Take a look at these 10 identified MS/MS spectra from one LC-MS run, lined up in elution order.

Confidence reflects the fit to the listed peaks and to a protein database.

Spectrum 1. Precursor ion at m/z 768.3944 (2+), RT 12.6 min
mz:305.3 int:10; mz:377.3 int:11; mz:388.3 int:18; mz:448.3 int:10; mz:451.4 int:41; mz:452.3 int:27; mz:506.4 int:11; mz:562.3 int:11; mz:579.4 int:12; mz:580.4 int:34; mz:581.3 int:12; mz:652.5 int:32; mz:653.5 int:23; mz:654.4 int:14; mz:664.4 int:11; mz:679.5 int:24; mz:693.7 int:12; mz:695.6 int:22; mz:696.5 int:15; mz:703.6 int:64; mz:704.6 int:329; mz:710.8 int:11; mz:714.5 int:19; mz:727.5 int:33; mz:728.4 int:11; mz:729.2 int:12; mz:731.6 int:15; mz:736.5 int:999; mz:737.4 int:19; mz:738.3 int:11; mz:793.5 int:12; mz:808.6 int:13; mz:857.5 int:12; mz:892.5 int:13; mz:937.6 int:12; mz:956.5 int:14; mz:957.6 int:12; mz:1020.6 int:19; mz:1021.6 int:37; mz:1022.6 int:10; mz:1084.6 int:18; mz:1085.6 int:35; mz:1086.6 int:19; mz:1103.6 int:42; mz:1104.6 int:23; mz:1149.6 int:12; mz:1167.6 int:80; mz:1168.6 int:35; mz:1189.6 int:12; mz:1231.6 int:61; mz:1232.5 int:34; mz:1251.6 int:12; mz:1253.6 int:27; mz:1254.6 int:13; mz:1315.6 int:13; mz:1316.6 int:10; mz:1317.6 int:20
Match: [iTRAQ8plex]-M[Oxidation]M[Oxidation]EEVEK[iTRAQ8plex] (0.90)
Explained intensity: 7%
Ions assigned: y1 (451.4); b6 (1085.6); y2 (580.4); b1 (452.3); y3 (679.5); b6 13C (1086.6)

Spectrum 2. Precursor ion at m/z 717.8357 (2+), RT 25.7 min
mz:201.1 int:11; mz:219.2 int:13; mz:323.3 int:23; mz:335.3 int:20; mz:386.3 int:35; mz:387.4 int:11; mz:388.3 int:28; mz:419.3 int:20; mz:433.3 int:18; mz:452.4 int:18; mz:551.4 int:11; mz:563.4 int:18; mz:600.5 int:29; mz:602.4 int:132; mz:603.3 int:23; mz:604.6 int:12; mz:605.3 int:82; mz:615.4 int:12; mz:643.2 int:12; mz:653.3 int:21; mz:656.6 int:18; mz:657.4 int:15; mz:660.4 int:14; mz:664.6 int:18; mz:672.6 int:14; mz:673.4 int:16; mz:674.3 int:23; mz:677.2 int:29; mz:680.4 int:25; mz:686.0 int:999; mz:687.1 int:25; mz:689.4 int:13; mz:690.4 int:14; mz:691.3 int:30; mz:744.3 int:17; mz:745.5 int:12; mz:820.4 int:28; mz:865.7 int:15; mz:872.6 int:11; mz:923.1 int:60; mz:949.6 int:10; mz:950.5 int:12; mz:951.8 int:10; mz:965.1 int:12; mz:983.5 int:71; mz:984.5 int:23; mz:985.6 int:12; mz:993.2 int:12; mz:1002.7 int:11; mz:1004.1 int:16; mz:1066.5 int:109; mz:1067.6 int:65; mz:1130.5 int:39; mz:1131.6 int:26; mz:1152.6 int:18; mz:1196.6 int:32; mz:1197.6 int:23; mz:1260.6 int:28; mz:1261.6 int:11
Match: [iTRAQ8plex]-M[Oxidation]YEQLC[Carbamidomethyl]DR (0.90)
Explained intensity: 9%
Ions assigned: y7 (983.5); y5 (691.3); y6 (820.4); b7 (1260.6); y7 13C (984.5); y5-NH3 (674.3); b7 13C (1261.6)

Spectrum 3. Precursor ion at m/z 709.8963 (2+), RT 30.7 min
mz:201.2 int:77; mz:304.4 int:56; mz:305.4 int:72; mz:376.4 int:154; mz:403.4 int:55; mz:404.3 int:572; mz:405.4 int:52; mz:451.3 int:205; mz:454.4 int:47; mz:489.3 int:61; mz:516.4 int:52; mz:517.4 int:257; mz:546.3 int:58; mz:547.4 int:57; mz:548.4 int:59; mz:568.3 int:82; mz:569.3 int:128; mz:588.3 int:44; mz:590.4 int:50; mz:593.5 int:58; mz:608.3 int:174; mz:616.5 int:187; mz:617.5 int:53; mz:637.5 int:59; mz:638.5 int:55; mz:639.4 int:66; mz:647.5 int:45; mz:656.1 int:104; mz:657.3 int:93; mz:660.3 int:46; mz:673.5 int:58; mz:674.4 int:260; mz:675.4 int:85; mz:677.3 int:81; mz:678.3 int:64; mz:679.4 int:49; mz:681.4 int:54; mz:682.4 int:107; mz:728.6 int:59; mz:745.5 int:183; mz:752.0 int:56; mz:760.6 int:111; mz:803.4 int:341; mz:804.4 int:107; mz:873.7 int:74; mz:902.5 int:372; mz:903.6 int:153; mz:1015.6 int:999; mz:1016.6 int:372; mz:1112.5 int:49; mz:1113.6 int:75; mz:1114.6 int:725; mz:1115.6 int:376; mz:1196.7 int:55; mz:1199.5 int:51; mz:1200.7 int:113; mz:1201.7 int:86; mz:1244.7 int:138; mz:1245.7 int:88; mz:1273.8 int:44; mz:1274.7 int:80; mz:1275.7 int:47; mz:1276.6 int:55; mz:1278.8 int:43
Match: [iTRAQ8plex]-VLVEQQQDR (0.99)
Explained intensity: 53%
Ions assigned: y8 (1015.6); b1 (404.3); y8 13C (1016.6); y7 (902.5); y6 (803.4); y5 (674.4); b2 (517.4); b3 (616.5); b4 (745.5); a1 (376.4); y7 13C (903.6); b8 (1244.7); y6 13C (804.4); b8 13C (1245.7); y5 13C (675.4); b5 (873.7); a2 (489.3); y4 (546.3); b3 13C (617.5); b1 13C (405.4)

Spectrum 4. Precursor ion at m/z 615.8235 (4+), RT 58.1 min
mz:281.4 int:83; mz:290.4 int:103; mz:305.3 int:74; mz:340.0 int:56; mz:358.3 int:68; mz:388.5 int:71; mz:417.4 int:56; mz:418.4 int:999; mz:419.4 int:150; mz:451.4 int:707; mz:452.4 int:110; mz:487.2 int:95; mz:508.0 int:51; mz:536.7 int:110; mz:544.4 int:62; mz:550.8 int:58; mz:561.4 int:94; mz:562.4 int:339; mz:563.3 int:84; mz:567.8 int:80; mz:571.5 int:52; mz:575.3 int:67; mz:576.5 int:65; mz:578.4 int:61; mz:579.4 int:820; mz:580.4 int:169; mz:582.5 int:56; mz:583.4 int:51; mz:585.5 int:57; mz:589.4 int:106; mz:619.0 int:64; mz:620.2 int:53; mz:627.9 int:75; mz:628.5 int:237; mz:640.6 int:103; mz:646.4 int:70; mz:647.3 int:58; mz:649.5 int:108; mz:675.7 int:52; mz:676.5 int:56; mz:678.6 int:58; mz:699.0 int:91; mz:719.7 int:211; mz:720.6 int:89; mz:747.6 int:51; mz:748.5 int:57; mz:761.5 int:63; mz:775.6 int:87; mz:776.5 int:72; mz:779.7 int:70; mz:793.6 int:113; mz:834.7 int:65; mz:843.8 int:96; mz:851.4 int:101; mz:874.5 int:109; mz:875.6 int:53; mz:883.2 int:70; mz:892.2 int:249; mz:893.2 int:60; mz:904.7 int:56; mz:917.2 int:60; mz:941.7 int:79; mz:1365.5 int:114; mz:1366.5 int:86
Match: [iTRAQ8plex]-LPLM[Oxidation]EC[Carbamidomethyl]VQM[Oxidation]TQDVQK[iTRAQ8plex] (0.99)
Explained intensity: 69%
Ions assigned: b1 (418.4); y2 (579.4); y1 (451.4); y2-NH3 (562.4); b12 2+ (892.2); b3 (628.5); b9 2+ (719.7); y2 13C (580.4); b1 13C (419.4); y4 (793.6); y1 13C (452.4); y8 2+ (649.5); y2 2+ (290.4); y8-H2O 2+ (640.6); y11 2+ (843.8); y2-H2O (561.4); y9 2+ (699.0); b4 (775.6); y2-NH3 13C (563.3); b13 2+ (941.7); b12-H2O 2+ (883.2); b8 2+ (646.4); b10-H2O 2+ (761.5); y12 2+ (917.2); y3 (678.6); y7 2+ (585.5); b7 2+ (582.5); y3 2+ (340.0); b5 (904.7); a4 (747.6)

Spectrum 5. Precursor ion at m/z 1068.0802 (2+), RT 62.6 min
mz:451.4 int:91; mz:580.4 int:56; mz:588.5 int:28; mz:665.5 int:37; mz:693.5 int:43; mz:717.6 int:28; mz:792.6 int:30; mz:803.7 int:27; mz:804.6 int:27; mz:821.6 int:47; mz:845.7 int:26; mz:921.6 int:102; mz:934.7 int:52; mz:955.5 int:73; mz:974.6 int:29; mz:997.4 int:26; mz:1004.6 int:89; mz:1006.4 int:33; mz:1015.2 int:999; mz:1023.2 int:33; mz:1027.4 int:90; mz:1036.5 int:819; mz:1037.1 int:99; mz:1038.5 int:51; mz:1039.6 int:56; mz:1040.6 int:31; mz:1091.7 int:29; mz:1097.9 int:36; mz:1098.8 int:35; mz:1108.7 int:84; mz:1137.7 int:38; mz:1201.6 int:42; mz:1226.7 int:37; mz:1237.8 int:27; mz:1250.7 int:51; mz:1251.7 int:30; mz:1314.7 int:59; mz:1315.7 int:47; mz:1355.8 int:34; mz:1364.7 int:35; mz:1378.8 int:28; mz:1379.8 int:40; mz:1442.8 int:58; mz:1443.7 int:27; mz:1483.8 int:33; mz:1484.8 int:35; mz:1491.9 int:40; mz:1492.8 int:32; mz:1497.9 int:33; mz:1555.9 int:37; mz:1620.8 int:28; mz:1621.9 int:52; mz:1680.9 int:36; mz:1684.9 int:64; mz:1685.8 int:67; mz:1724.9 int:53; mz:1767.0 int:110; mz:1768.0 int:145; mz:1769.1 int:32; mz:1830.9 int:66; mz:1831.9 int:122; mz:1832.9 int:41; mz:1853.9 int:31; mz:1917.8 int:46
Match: [iTRAQ8plex]-SM[Oxidation]IEQEYLQIEK[iTRAQ8plex] (0.90)
Explained intensity: 17%
Ions assigned: y1 (451.4); b11 13C (1685.8); b11 (1684.9); b8 (1314.7); b9 (1442.8); y2 (580.4); y5 (934.7); b6 (1038.5); y4 (821.6); b8 13C (1315.7); y3 (693.5); b7 (1201.6); y7 (1226.7); b10 (1555.9); y9 13C (1484.8); y9 (1483.8); b9 13C (1443.7)

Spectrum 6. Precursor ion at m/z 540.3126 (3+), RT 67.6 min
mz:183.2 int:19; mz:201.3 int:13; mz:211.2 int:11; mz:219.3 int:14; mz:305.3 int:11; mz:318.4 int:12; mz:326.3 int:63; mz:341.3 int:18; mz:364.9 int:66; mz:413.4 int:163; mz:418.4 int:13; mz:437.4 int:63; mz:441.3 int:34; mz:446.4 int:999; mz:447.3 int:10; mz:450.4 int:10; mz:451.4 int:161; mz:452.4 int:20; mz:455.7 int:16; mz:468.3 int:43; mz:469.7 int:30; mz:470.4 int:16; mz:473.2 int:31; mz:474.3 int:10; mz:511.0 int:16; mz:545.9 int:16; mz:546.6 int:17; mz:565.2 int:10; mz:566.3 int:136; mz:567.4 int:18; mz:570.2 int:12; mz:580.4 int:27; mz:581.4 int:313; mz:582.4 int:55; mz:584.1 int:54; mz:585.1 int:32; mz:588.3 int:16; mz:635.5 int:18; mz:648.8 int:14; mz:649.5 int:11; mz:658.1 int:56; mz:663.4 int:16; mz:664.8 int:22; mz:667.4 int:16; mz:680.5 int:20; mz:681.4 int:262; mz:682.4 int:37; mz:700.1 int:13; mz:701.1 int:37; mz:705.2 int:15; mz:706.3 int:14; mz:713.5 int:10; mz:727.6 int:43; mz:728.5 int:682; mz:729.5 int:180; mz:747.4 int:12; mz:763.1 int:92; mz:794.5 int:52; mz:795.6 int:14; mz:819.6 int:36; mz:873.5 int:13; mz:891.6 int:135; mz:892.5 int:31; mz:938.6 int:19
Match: [iTRAQ8plex]-YIFPLDDK[iTRAQ8plex] (0.99)
Explained intensity: 76%
Ions assigned: y5 2+ (446.4); b3 (728.5); b2 (581.4); y3 (681.4); b3 13C (729.5); b4 2+ (413.4); y1 (451.4); y2 (566.3); y5 (891.6); y5-H2O 2+ (437.4); b2 13C (582.4); y4 (794.5); b1 (468.3); y3 13C (682.4); y5 13C (892.5); y1 13C (452.4); y2 13C (567.4); y4 13C (795.6)

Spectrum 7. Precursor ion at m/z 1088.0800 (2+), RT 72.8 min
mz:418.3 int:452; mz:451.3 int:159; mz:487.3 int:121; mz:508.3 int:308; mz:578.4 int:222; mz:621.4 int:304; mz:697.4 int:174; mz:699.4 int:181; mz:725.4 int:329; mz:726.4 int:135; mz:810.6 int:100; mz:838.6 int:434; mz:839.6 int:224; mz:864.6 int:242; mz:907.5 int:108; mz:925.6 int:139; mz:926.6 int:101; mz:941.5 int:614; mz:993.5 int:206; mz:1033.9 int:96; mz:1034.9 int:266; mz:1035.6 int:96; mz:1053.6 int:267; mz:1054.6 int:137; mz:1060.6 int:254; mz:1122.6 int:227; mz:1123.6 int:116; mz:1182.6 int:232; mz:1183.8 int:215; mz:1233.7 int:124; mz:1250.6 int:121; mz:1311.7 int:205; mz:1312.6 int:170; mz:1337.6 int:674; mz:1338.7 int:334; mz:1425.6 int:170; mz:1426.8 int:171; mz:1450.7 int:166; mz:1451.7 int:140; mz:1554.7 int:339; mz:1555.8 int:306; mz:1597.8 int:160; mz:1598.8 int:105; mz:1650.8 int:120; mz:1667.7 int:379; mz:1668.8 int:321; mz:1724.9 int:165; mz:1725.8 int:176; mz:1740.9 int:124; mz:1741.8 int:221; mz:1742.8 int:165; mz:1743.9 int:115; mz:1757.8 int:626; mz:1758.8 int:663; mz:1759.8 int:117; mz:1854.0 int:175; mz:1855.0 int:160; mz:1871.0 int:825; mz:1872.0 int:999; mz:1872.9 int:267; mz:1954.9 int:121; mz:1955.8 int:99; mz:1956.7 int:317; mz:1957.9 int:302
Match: [iTRAQ8plex]-IC[Carbamidomethyl]FLSQEENELGK[iTRAQ8plex] (0.99)
Explained intensity: 66%
Ions assigned: y9 (1337.6); y12 13C (1758.8); y12 (1757.8); b1 (418.3); b4 (838.6); b11 (1667.7); b10 (1554.7); y9 13C (1338.7); b3 (725.4); b11 13C (1668.8); y2 (508.3); b10 13C (1555.8); y3 (621.4); b6 (1053.6); y5 (864.6); b7 (1182.6); y7 (1122.6); b4 13C (839.6); b2 (578.4); b7 13C (1183.8); y6 (993.5); b8 (1311.7); b12 13C (1725.8); a3 (697.4); b9 13C (1426.8); b9 (1425.6); b8 13C (1312.6); y10 (1450.7); b12 (1724.9); y11 (1597.8); y1 (451.3); y10 13C (1451.7); b5 (925.6); b6 13C (1054.6); b3 13C (726.4); y12-NH3 (1740.9); y8-NH3 (1233.7); y8 (1250.6); b11-NH3 (1650.8); y7 13C (1123.6); b5-H2O (907.5); y11 13C (1598.8); b5 13C (926.6); a4 (810.6); b6-H2O (1035.6)

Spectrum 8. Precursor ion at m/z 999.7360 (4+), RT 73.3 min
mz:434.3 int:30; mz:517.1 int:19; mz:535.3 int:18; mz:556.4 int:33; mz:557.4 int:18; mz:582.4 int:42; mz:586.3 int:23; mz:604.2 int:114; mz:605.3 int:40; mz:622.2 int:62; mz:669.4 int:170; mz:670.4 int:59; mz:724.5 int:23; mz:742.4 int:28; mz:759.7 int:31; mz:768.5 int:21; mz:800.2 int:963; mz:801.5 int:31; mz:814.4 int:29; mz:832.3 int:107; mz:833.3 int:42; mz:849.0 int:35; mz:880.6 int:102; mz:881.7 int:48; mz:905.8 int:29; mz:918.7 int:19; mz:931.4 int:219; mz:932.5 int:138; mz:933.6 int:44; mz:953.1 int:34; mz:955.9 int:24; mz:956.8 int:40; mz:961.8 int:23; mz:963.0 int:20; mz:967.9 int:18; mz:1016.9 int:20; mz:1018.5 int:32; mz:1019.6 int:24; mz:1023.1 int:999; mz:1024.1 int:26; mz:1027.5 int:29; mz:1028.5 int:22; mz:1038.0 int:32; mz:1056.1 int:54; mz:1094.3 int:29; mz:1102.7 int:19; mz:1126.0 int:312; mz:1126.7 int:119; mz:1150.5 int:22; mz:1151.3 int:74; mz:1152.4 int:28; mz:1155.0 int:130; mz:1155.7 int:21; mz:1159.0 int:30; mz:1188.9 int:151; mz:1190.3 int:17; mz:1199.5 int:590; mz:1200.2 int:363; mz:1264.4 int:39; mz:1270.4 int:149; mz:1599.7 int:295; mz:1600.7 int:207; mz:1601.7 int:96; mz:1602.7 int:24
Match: [Acetyl]-M[Oxidation]DETSPLVSPERAQPPEYTFPSVSGAHFPQVPGGAVR (0.90)
Explained intensity: 54%
Ions assigned: b14 2+ or y23 3+ (800.2); y23 2+ (1199.5); y32 3+ (1126.0); b14 (1599.7); b8 (931.4); b14 13C (1600.7); b8 13C (932.5); y33 3+ (1155.0); b5-H2O or y18 3+ (604.2); b7 (832.3); y9 (880.6); b5 (622.2); y9 13C (881.7); b7 13C (833.3); b15 2+ (849.0); y6 (556.4); y20 2+ (1038.0); b9 (1018.5); b3 (434.3); y18 2+ (905.8); y10 (1027.5); y19 2+ (955.9); b9 13C (1019.6); y22 2+ (1150.5)

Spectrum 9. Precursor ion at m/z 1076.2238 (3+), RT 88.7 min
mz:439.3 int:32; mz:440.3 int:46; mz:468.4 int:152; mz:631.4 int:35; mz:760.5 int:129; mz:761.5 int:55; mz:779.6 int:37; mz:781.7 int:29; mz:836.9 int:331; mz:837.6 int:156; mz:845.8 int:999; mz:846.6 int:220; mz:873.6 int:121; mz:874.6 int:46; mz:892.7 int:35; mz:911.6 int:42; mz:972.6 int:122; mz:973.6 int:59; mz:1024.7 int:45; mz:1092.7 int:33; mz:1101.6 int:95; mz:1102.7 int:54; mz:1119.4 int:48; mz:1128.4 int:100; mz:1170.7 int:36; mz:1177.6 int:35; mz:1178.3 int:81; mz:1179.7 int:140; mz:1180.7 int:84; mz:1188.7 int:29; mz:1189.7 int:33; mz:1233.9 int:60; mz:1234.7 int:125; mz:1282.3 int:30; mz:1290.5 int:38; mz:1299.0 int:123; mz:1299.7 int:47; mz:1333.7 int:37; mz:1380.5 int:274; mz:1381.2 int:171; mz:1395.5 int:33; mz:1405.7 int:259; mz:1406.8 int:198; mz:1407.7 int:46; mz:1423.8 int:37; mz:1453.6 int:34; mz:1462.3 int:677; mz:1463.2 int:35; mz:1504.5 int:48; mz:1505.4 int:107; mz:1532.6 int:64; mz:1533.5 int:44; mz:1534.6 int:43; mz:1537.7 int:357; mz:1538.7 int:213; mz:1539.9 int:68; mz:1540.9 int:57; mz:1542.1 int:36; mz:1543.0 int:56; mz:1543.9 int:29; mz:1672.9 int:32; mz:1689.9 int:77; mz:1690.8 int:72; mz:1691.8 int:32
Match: [iTRAQ8plex]-YYELVESYADQRPESSLLNLITYR (0.99)
Explained intensity: 62%
Ions assigned: y14 2+ (845.8); b10 (1537.7); y14-H2O 2+ or y14-NH3 2+ (836.9); y23 2+ (1380.5); y12 (1405.7); b10 13C (1538.7); y12 13C (1406.8); b1 (468.4); y10 (1179.7); b3 (760.5); y22 2+ (1299.0); b5 (972.6); b4 (873.6); y19 2+ (1128.4); b6 (1101.6); y10 13C (1180.7); y14 (1689.9); y14 13C (1690.8); b5 13C (973.6); a1 (440.3); b14 2+ (1024.7); b12 2+ (911.6); b8-H2O (1333.7); b7-H2O (1170.7); y20 2+ (1177.6); y7 (892.7); b2 (631.4); y9 (1092.7); y3 (439.3); b7 (1188.7); y13 2+ (781.7)

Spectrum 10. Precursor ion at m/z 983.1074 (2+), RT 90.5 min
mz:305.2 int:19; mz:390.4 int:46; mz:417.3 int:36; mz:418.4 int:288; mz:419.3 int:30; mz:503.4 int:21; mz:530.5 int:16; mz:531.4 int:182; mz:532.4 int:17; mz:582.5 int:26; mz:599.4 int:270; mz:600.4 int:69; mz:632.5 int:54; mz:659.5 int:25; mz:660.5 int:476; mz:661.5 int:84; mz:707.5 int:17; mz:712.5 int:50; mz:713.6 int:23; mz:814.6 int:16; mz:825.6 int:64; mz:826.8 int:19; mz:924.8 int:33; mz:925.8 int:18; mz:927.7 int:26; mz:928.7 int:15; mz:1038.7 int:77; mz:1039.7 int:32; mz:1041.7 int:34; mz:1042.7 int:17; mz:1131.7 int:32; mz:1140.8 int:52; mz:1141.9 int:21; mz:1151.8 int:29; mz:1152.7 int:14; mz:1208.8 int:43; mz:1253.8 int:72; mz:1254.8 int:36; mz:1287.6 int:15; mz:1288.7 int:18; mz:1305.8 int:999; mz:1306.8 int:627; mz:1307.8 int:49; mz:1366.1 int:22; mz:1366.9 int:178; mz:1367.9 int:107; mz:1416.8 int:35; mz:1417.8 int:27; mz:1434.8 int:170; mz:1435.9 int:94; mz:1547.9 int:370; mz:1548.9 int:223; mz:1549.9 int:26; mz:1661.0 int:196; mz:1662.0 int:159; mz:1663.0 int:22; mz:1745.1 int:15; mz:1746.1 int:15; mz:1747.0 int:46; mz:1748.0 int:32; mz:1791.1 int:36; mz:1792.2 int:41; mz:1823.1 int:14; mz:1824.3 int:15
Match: [iTRAQ8plex]-ILEPGLNVLIPVLDR (0.99)
Explained intensity: 86%
Ions assigned: y12 (1305.8); y12 13C (1306.8); b3 (660.5); y14 (1547.9); b1 (418.4); y5 (599.4); y14 13C (1548.9); b2 (531.4); b10 (1366.9); y13 (1434.8); b10 13C (1367.9); y13 13C (1435.9); b3 13C (661.5); y9 (1038.7); b9 (1253.8); y5 13C (600.4); y7 (825.6); a3 (632.5); b8 (1140.8); y6 (712.5); a1 (390.4); y11 (1208.8); b14 13C (1792.2); b9 13C (1254.8); b14 (1791.1); y13-H2O (1416.8); b7 (1041.7); y8 (924.8); y9 13C (1039.7); b1 13C (419.3); y10 (1151.8); y5-NH3 (582.5); b6 (927.7); y6 13C (713.6); a2 (503.4); b8 13C (1141.9); y7 13C (826.8); y8 13C (925.8); b2 13C (532.4); b7 13C (1042.7); b5 (814.6); b6 13C (928.7); y10 13C (1152.7)

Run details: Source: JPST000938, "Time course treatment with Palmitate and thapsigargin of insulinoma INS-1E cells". Organism: Rattus rattus. Experimental condition: material: INS-1E insulinoma cells; strain: INS-1E. Proteolytic enzyme: trypsin. Precursors were fragmented using CID; instrument: LTQ Orbitrap Velos. Fragment m/z values are accurate only to about 0.5.